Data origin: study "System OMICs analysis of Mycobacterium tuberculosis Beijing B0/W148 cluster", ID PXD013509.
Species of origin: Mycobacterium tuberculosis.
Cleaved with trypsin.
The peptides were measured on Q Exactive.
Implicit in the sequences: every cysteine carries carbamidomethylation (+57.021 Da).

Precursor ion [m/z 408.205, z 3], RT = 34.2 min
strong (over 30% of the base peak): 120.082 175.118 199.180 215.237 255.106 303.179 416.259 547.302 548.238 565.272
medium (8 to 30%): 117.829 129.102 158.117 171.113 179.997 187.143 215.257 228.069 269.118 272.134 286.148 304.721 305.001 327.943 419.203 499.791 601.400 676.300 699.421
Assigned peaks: {"y1+ +R": 175.118, "y2+ +Q": 303.179, "y3+ +L": 416.259, "y4+ +M": 547.302, "b2+ +DR": 272.134, "b3+ +F": 419.203, "b4+ +E": 548.238, "b5+ +Q": 676.300, "y2-NH3+": 286.148, "b2-NH3+": 255.106, "immonium F": 120.082}
Plausible peptides:
#1 DRFEQMLQR 99%
Formula: C51H83N17O16S | Monoisotopic mass: 1221.5924 Da | Intensity explained: 53% | Bond coverage: 7 of 8 | Order taken from the database: D1-R2